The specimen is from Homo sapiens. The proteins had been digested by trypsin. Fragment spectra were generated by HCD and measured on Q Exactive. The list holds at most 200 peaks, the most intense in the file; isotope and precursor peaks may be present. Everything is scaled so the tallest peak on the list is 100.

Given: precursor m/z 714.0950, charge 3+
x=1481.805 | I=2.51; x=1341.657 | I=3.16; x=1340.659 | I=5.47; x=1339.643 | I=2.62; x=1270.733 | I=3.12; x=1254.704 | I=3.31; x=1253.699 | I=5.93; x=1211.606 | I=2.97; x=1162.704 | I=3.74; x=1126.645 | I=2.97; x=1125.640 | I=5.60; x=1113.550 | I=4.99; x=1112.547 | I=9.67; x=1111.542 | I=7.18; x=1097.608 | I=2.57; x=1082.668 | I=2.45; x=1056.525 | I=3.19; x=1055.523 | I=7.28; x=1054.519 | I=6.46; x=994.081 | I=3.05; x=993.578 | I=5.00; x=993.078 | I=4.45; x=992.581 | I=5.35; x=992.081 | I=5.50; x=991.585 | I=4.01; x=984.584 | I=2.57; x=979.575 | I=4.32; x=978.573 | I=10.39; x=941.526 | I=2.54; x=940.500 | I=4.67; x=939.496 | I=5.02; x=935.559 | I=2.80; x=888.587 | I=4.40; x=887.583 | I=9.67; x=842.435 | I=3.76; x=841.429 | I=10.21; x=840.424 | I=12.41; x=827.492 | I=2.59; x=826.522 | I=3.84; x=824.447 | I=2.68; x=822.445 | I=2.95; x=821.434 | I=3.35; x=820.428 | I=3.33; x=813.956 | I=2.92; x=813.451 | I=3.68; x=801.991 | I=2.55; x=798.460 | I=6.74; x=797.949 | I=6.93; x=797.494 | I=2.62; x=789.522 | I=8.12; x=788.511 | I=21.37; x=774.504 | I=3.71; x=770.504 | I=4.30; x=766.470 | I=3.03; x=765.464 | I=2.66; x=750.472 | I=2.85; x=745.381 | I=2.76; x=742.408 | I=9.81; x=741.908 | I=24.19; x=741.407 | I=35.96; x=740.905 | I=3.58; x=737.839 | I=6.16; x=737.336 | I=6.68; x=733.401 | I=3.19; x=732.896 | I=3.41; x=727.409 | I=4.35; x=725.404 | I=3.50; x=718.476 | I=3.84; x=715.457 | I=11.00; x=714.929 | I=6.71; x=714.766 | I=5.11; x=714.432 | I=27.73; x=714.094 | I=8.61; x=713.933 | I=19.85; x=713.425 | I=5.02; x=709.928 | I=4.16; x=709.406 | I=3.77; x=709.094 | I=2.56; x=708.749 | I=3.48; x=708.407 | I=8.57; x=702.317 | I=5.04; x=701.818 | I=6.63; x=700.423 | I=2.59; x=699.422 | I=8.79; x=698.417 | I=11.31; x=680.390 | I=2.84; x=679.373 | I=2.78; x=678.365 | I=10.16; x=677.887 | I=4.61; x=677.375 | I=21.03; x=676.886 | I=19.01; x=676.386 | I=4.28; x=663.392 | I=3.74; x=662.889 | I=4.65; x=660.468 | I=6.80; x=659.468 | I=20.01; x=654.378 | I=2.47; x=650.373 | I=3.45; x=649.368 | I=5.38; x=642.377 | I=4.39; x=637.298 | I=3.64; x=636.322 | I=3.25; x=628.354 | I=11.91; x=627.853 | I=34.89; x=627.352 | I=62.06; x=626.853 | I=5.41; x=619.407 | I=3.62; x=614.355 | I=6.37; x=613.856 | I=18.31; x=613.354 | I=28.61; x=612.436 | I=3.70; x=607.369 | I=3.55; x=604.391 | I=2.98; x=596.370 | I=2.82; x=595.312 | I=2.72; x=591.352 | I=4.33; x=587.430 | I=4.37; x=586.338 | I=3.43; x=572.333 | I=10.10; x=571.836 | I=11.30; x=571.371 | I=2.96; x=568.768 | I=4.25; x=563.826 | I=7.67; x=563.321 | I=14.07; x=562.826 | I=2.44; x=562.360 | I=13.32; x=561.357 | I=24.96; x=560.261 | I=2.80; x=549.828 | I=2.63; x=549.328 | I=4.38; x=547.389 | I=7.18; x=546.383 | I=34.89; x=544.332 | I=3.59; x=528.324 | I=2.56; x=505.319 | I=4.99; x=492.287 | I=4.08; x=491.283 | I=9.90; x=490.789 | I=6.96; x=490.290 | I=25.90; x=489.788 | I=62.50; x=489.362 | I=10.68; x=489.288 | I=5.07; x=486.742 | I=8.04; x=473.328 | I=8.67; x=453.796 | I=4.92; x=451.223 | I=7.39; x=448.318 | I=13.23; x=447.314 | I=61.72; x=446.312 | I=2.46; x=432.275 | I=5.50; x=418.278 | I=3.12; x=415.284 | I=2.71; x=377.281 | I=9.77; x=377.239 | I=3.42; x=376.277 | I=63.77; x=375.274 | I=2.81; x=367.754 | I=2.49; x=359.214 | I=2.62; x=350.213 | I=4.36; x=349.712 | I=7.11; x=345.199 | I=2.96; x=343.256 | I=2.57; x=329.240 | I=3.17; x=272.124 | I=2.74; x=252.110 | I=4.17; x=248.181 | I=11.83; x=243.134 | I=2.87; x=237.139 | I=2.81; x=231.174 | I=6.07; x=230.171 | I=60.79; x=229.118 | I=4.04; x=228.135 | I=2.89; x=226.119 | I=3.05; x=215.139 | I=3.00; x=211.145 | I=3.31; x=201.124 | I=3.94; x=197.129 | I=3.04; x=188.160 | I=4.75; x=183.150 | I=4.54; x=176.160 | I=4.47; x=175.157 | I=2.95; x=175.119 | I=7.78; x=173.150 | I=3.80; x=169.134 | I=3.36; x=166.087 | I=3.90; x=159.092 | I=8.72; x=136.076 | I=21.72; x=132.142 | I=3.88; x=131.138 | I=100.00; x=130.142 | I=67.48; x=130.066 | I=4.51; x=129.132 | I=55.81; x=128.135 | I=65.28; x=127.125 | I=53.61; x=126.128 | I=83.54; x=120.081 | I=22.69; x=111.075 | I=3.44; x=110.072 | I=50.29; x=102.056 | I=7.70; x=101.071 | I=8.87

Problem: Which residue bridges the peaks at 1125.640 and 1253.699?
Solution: The difference is 128.059, which corresponds to glutamine (Q), residue mass 128.059.

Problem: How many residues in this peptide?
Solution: The peptide is 12 residues long.

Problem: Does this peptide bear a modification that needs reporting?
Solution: Affirmative: a TMT 6/10/11-plex tag on the N-terminus, a TMT 6/10/11-plex tag on K1 and a TMT 6/10/11-plex tag on K12.

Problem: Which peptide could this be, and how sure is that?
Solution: (+229.16)-K(+229.16)FEDFQVELVAK(+229.16)
Match confidence: 0.99

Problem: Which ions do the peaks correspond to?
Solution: y1 = 376.28, y2 = 447.31, y3 = 546.38, y4 = 659.47, y5 = 788.51, y6 = 887.58, y8 = 1162.70, b1 = 587.43, b2++ = 367.75, b3++ = 432.28, b4 = 978.57, b4++ = 489.79, b5 = 1125.64, b5++ = 563.32, b6 = 1253.70, b6++ = 627.35, b7++ = 676.89, b8 = 1481.81, b8++ = 741.41, b9++ = 797.95, y5-H2O = 770.50, b8-NH3++ = 732.90, p+++ = 714.09, internal-VE-CO = 201.12, internal-EL-CO = 215.14, internal-QV = 228.14, internal-VE = 229.12, internal-EL = 243.13, immonium Q = 101.07, immonium E = 102.06, immonium F = 120.08, intact tag = 230.17, tag reporter = 126.13, tag reporter = 127.13, tag reporter = 128.14, tag reporter = 129.13, tag reporter = 130.14, tag reporter = 131.14, tag reporter iso1 = 132.14, intact tag iso1 = 231.17, y1 iso1 = 377.28, y2 iso1 = 448.32, b4++ iso1 = 490.29, b4++ iso2 = 490.79, y3 iso1 = 547.39, b5++ iso1 = 563.83, b6++ iso1 = 627.85, b6++ iso2 = 628.35, y4 iso1 = 660.47, b8-NH3++ iso1 = 733.40, b8++ iso1 = 741.91, b8++ iso2 = 742.41, y6 iso1 = 888.59, b4 iso1 = 979.58, b5 iso1 = 1126.65, b6 iso1 = 1254.70
Looks chimeric with: (+229.16)-FNWYVDGVEVHNAK(+229.16) (3+), giving b2 = 491.28, y3 = 561.36, y4 = 698.42, b4 = 840.42, b5 = 939.50, b6 = 1054.52, b7 = 1111.54